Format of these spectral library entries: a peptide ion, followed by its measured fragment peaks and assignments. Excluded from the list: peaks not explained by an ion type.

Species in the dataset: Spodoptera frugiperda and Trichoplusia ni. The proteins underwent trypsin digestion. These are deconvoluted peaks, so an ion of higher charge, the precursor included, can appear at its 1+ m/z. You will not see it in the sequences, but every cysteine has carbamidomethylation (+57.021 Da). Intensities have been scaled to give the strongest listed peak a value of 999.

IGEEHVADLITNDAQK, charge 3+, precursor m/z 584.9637
129.102 32 y1-H2O
130.086 30 y1-NH3
147.113 59 y1
171.112 28 b2
216.097 24 int(TN)
257.161 31 y2-H2O
258.144 49 y2-NH3
275.171 62 y2
331.126 46 int(TND)
346.210 76 y3
402.164 44 int(TNDA)
453.173 76 int(GEEH)
461.236 81 y4
538.265 32 a5
558.254 37 y5-NH3
566.259 102 b5
575.278 192 y5
637.332 28 a6
658.311 26 y6-H2O
659.304 34 y6-NH3
665.325 141 b6
676.327 999 y6
736.366 41 b7
789.413 210 y7
833.379 36 b8-H2O
851.390 832 b8
902.496 46 y8
936.478 201 a9
946.460 34 b9-H2O
964.475 713 b9
1017.533 75 y9
1077.557 63 b10
1088.555 169 y10
1187.635 34 y11
1324.701 30 y12
1639.790 225 y15
Confidence in the match: high, 99%

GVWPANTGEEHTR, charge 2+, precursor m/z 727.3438
129.102 18 a2
141.102 21 int(PA-CO)
159.092 383 Imm-W
169.097 17 int(PA)
175.119 19 y1
343.180 16 b3
413.227 27 y3
507.731 21 y9^2
547.259 20 y10-H2O^2
547.751 57 y10-NH3^2
640.784 20 y11-NH3^2
829.380 33 y7
943.433 128 y8
1014.461 129 y9
1094.486 24 y10-NH3
1111.515 999 y10
1297.594 133 y11
Confidence in the match: high, 99%